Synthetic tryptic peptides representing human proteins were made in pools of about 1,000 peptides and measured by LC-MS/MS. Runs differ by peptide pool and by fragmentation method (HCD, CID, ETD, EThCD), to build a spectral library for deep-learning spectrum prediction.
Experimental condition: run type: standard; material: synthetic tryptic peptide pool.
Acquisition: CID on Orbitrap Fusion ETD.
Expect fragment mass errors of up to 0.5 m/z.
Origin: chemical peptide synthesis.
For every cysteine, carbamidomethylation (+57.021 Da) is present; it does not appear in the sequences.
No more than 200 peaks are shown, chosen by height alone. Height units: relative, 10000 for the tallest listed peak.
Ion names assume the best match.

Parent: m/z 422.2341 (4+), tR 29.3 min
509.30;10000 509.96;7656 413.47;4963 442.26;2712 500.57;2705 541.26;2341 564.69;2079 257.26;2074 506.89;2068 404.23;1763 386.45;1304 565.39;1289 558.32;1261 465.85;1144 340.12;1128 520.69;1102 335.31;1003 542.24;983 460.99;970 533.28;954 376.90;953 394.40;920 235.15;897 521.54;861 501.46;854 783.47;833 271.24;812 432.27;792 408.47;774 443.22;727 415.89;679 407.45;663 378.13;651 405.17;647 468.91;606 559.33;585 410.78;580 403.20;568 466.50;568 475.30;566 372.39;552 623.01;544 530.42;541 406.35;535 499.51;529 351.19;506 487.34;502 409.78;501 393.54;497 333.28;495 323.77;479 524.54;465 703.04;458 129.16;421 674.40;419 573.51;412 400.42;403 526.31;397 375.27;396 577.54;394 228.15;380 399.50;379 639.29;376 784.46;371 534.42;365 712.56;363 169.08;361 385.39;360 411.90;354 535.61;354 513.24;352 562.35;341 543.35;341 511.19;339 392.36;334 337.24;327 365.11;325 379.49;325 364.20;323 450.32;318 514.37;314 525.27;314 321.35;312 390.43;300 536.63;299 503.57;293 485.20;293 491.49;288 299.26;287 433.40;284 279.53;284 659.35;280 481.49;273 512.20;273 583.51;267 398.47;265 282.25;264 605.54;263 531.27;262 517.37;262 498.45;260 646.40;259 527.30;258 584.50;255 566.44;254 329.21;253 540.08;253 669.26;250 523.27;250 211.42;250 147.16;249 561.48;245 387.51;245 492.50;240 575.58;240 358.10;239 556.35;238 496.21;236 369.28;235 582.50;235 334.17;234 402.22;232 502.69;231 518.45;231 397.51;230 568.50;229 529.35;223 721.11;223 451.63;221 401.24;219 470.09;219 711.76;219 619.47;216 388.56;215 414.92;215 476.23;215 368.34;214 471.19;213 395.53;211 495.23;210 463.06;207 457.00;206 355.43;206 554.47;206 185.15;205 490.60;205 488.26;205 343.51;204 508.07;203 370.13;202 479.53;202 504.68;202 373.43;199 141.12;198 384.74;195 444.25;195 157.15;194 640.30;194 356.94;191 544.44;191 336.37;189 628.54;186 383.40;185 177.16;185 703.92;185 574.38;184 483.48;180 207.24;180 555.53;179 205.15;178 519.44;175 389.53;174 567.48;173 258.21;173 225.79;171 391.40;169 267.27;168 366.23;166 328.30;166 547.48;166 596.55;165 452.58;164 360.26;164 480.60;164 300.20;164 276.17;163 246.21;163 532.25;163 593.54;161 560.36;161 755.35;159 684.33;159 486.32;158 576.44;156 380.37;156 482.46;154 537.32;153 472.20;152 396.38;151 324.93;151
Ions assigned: {"432.27": "y4", "533.28": "y5 +T", "646.40": "y6 +I", "783.47": "y7 +H", "460.99": "y8++ +H", "509.30": "y9++ +P", "340.12": "y9+++", "506.89": "y13+++", "169.08": "b2 +PA", "442.26": "b4 +LC", "541.26": "b5 +V", "520.69": "b9++", "433.40": "y4 isotope", "443.22": "b4 isotope", "534.42": "y5 isotope", "542.24": "b5 isotope", "784.46": "y7 isotope"}
Top hit: PALCVQPHHITVSVK
How sure: 99%
Also possible: none
Mods: only the fixed ones | Precursor mass error: -0.6 ppm | Matched intensity: 25% | Neutral mass: 1684.907 Da | Peptide ends: one end was not made by the enzyme | Stretches of unproven order: P1-A2, L3-C4, V12-K15